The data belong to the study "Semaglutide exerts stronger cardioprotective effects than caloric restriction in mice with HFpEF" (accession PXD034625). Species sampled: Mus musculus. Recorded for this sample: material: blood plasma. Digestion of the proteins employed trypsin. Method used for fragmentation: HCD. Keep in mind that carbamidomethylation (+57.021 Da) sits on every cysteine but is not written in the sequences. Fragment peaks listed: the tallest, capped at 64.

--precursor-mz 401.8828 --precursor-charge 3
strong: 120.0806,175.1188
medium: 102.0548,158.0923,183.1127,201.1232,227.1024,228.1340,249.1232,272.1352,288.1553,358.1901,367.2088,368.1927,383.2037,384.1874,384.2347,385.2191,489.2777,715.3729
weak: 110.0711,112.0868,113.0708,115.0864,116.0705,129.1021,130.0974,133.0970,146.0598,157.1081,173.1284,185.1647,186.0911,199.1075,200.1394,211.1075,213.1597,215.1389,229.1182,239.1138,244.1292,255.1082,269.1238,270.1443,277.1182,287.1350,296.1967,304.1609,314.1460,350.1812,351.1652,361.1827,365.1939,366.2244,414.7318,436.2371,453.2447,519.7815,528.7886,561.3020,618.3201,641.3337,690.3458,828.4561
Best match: FEVLPEKADR (99%)
Modified residues: none
Neutral mass: 1202.627 Da
Termini: one end was not made by the enzyme
Order taken from the database: E6-K7, A8-D9
Matched peaks:
- 175.1188: y1
- 361.1827: y3
- 618.3201: y5
- 358.1901: y6 2+
- 828.4561: y7
- 414.7318: y7 2+
- 528.7886: y9 2+
- 277.1182: b2
- 157.1081: y1-H2O
- 158.0923: y1-NH3
- 272.1352: y2-H2O
- 519.7815: y9-H2O 2+
- 249.1232: a2
- 185.1647: internal-VL-CO
- 199.1075: internal-PE-CO
- 200.1394: internal-KA
- 201.1232: internal-EV-CO
- 211.1075: internal-EV-H2O
- 213.1597: internal-VL
- 227.1024: internal-PE
- 229.1182: internal-EV
- 102.0548: imm E
- 112.0868: imm R-NH3
- 120.0806: imm F